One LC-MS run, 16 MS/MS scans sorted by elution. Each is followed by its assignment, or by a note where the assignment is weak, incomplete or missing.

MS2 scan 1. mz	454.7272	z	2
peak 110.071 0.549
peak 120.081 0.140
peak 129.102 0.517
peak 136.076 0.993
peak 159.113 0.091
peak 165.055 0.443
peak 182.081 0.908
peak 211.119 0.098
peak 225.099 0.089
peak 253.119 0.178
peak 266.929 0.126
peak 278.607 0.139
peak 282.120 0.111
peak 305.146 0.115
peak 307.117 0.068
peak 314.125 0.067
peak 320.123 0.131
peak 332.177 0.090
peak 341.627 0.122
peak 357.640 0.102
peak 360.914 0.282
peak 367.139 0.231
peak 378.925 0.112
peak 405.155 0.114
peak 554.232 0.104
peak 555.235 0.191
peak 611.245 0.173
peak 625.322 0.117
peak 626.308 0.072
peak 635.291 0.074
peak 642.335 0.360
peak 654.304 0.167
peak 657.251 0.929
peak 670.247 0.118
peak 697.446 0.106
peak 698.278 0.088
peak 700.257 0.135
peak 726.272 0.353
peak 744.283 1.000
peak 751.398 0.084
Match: KQPGTSGAY (60%)
Identified fragments: 182.081 -> y1 | 253.119 -> y2 | 555.235 -> y6 | 136.076 -> Imm-Y

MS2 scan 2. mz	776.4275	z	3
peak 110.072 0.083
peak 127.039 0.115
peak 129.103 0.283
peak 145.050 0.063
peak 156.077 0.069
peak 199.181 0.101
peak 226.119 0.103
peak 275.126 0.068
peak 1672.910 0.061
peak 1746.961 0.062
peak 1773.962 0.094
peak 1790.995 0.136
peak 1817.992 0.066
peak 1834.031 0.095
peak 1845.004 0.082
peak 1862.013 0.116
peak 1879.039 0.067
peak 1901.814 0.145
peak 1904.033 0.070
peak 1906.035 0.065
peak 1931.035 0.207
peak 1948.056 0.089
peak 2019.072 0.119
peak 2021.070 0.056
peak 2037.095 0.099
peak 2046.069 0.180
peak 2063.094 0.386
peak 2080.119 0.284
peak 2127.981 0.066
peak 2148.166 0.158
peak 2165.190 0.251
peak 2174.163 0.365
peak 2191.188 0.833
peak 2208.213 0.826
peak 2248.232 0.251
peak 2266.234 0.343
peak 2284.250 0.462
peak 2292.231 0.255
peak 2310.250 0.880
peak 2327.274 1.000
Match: none found

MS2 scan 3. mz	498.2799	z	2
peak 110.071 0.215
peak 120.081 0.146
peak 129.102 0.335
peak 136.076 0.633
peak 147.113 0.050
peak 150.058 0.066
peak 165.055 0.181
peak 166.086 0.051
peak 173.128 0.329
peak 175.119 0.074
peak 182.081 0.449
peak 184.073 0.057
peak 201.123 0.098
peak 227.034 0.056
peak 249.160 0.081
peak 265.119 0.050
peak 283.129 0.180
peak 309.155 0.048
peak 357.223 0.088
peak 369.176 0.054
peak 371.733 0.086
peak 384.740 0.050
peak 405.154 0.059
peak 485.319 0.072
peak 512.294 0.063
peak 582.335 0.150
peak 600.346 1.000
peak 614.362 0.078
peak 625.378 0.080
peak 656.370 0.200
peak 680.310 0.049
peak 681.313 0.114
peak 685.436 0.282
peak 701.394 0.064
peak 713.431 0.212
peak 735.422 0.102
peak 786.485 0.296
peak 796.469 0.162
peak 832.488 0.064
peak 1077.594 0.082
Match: TVRKDLTY (70%) or KVRTDITY (25%)
Identified fragments (top candidate): 182.081 -> y1 | 283.129 -> y2 | 201.123 -> b2 | 357.223 -> b3 | 485.319 -> b4 | 600.346 -> b5 | 713.431 -> b6 | 265.119 -> y2-H2O | 582.335 -> b5-H2O | 796.469 -> b7-H2O | 173.128 -> a2 | 685.436 -> a6 | 136.076 -> Imm-Y

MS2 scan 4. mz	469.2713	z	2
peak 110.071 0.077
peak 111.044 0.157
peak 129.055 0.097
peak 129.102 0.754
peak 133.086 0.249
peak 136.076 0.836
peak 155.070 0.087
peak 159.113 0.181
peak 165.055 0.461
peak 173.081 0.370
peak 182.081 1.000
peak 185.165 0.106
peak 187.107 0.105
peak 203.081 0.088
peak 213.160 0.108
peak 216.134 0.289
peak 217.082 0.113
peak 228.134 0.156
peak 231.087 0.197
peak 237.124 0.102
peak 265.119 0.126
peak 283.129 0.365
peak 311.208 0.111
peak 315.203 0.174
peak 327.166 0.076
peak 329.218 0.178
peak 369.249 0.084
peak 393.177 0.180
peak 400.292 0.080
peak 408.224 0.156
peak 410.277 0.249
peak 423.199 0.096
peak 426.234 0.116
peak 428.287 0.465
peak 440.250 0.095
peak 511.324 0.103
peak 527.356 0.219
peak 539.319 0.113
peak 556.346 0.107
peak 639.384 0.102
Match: VSKIVQTY (95%)
Calculated monoisotopic mass: 936.5280 Da
Bonds covered: 6 of 7
Taxon: Homo sapiens
Identified fragments: 182.081 -> y1 | 283.129 -> y2 | 187.107 -> b2 | 315.203 -> b3 | 428.287 -> b4 | 527.356 -> b5 | 265.119 -> y2-H2O | 393.177 -> y3-H2O | 410.277 -> b4-H2O | 159.113 -> a2 | 400.292 -> a4 | 185.165 -> int(IV-CO) | 213.160 -> int(IV) | 216.134 -> int(SK) | 228.134 -> int(VQ) | 311.208 -> int(SKI-H2O) | 329.218 -> int(SKI) | 136.076 -> Imm-Y

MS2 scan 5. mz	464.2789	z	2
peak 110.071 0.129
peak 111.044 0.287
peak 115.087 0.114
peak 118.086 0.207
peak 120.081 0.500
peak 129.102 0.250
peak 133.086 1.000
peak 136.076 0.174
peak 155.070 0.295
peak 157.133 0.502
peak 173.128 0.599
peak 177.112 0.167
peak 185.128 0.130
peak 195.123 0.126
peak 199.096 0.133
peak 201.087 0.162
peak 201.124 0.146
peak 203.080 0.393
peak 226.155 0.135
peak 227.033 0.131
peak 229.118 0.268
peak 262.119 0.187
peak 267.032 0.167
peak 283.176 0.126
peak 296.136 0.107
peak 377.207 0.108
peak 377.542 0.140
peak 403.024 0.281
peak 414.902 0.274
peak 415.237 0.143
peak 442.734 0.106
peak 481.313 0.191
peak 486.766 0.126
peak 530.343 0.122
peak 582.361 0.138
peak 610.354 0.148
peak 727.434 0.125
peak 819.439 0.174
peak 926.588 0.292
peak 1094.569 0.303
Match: not identified

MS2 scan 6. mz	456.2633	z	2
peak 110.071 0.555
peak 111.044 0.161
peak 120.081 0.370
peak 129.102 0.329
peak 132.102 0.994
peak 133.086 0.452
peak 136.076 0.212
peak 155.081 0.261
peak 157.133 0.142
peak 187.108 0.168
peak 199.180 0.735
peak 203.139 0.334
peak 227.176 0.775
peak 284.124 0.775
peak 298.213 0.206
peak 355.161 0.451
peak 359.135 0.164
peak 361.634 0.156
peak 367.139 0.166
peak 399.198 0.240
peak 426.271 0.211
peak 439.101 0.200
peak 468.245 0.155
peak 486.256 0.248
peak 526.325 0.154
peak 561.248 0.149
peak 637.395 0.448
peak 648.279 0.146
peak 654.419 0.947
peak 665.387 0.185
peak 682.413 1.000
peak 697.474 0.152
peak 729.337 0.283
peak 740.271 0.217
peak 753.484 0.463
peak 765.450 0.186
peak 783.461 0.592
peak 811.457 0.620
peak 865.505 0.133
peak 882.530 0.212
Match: LLAQPGEAL (85%)
Calculated monoisotopic mass: 910.5124 Da
Bonds covered: 5 of 8
Taxon: Homo sapiens
Identified fragments: 132.102 -> y1 | 203.139 -> y2 | 486.256 -> y5 | 227.176 -> b2 | 298.213 -> b3 | 426.271 -> b4 | 468.245 -> y5-H2O | 199.180 -> a2 | 284.124 -> int(PGE) | 355.161 -> int(PGEA)

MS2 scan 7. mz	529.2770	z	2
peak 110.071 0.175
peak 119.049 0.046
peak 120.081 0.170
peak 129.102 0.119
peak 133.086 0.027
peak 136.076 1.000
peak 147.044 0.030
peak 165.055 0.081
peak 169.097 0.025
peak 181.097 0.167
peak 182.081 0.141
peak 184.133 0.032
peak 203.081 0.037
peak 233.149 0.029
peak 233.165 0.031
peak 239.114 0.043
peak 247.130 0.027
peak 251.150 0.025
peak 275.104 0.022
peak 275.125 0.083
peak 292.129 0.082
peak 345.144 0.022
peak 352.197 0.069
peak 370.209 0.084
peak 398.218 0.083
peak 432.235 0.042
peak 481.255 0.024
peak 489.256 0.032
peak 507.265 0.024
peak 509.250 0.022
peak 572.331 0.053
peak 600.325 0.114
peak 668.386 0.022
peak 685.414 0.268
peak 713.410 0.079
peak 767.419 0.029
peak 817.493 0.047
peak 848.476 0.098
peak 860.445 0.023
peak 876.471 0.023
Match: FQRPAIYY (75%)
Identified fragments: 182.081 -> y1 | 345.144 -> y2 | 432.235 -> b3 | 600.325 -> b5 | 713.410 -> b6 | 876.471 -> b7 | 572.331 -> a5 | 685.414 -> a6 | 848.476 -> a7 | 169.097 -> int(PA) | 120.081 -> Imm-F | 136.076 -> Imm-Y

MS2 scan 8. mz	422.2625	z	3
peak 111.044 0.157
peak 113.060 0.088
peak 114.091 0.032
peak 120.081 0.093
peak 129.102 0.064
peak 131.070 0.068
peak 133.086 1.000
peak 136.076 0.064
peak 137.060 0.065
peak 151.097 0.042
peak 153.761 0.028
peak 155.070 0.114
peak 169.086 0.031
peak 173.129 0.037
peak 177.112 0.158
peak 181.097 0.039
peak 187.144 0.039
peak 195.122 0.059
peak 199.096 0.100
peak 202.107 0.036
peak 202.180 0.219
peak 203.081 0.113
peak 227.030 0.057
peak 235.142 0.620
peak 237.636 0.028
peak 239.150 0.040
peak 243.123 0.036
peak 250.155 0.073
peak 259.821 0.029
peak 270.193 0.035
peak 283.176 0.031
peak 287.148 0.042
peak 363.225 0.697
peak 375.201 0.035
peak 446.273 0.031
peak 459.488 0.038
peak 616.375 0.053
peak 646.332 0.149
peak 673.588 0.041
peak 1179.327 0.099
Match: no peptide assigned

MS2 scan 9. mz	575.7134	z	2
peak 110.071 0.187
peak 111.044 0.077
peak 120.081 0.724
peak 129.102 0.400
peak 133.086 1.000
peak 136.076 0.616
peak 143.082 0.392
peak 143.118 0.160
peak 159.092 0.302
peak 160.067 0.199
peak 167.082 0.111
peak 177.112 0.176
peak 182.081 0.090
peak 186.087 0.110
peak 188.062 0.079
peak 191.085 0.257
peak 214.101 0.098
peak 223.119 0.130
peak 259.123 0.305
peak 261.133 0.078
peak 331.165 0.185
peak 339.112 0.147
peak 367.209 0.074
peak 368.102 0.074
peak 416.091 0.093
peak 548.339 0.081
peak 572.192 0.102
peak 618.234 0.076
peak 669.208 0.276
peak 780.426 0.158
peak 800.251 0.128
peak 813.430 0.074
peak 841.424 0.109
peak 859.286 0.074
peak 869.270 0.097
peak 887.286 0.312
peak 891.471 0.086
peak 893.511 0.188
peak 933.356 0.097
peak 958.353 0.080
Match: no confident match

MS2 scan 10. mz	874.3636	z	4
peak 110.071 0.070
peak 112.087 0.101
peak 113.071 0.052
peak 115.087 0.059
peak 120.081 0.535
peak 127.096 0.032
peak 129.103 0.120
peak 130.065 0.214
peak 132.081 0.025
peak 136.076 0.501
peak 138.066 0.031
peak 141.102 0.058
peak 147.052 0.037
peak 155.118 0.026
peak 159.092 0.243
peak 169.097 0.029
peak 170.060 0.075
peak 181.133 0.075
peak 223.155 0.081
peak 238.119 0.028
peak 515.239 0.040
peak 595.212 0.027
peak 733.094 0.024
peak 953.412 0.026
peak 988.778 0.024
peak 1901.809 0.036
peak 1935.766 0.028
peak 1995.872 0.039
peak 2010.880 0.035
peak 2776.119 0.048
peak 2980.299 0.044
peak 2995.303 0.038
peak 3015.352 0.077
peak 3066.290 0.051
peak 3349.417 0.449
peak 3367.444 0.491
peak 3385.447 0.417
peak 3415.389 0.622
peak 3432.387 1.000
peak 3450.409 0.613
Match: no confident match

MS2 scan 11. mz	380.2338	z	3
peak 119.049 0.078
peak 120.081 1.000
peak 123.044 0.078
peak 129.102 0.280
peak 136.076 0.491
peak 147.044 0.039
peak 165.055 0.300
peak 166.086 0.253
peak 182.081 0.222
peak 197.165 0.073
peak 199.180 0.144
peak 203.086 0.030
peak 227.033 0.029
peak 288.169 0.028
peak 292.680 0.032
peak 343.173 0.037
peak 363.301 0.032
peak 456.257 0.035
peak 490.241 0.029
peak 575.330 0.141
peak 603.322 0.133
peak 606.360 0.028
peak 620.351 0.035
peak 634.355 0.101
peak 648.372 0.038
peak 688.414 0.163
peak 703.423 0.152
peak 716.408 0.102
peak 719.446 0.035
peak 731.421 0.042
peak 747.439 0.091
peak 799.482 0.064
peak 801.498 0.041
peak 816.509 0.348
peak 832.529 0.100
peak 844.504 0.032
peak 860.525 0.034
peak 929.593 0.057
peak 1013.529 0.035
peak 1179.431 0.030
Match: not identified

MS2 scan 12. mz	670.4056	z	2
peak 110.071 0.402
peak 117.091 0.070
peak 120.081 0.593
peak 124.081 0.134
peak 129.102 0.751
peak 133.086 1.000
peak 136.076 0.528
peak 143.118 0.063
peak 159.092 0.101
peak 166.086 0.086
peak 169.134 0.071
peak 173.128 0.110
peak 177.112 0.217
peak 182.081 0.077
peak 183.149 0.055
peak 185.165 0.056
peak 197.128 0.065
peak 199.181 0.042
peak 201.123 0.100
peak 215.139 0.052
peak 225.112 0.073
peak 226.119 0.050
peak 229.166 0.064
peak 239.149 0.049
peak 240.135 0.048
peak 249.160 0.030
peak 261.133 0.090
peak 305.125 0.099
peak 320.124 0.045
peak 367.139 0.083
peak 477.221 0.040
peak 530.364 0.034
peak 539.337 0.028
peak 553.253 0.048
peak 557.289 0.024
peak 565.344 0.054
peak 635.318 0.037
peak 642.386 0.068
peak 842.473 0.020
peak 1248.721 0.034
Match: no reliable match

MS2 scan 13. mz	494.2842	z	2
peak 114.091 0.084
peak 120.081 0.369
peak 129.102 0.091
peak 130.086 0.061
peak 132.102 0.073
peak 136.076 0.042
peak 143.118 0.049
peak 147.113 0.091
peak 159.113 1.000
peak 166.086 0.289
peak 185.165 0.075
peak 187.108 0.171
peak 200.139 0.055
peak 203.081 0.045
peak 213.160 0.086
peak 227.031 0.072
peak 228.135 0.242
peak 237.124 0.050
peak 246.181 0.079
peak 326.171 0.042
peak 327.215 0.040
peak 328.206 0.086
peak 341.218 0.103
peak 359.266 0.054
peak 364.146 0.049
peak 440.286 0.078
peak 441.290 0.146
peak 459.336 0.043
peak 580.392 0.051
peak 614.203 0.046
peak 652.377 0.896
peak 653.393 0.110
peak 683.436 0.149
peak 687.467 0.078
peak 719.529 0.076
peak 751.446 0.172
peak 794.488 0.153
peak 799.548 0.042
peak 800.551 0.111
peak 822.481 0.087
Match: GLRPLDVAF (85%)
Calculated monoisotopic mass: 986.5549 Da
Bonds covered: 4 of 8
Taxon: Homo sapiens
Identified fragments: 166.086 -> y1 | 237.124 -> y2 | 327.215 -> b3 | 652.377 -> b6 | 751.446 -> b7 | 822.481 -> b8 | 143.118 -> a2 | 794.488 -> a8 | 326.171 -> int(PLD) | 120.081 -> Imm-F

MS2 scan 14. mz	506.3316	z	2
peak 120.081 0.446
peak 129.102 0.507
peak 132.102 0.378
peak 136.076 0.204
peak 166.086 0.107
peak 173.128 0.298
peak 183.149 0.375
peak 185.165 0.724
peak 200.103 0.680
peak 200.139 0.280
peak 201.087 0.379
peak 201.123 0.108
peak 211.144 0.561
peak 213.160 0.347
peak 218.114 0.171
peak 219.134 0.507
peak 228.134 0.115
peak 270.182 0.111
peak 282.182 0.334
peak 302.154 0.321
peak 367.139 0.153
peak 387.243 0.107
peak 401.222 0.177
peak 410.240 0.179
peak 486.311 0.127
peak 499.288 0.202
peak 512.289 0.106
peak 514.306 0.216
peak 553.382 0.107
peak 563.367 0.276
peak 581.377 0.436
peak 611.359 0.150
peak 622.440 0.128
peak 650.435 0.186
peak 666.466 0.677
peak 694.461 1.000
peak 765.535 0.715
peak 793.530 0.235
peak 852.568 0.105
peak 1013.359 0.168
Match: RLIPTLVSI (90%)
Calculated monoisotopic mass: 1010.6488 Da
Bonds covered: 4 of 8
Taxon: Homo sapiens
Identified fragments: 132.102 -> y1 | 219.134 -> y2 | 581.377 -> b5 | 694.461 -> b6 | 793.530 -> b7 | 201.123 -> y2-H2O | 563.367 -> b5-H2O | 553.382 -> a5 | 666.466 -> a6 | 765.535 -> a7

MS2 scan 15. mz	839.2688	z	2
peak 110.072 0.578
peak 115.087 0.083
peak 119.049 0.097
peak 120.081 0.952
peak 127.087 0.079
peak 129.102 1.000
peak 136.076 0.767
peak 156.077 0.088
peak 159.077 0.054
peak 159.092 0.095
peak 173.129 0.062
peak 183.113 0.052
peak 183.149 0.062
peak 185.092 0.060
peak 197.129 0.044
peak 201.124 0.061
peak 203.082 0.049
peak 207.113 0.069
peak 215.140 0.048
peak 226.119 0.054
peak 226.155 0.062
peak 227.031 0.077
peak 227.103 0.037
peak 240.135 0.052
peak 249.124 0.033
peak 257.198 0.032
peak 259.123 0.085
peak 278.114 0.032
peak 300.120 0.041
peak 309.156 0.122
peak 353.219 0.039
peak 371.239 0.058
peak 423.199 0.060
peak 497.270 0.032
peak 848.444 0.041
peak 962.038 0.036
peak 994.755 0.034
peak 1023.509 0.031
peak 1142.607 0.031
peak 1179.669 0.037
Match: unassigned

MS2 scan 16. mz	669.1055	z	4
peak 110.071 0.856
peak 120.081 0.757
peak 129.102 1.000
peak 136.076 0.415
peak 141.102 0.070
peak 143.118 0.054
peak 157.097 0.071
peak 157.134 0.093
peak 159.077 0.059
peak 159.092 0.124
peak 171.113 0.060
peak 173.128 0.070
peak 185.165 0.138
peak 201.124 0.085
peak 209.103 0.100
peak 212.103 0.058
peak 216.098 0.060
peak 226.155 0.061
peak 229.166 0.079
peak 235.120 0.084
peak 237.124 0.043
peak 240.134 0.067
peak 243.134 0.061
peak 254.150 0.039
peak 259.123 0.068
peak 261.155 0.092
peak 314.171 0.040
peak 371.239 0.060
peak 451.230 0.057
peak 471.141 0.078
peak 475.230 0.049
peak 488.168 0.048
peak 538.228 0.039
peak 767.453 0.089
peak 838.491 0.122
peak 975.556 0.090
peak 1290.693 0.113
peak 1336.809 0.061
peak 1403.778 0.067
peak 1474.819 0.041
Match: not identified

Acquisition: Origin (species): Homo sapiens. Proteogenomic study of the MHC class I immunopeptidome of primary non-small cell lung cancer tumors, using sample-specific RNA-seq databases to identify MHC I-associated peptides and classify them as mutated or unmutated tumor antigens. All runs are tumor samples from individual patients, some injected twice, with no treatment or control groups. Experimental condition: material: lung tumor tissue; clinical group: non-small cell lung carcinoma; extract: MHC class I immunoprecipitation (W6/32), eluted peptides. There was no protease digestion in this experiment. The measurements were made on orbitrap.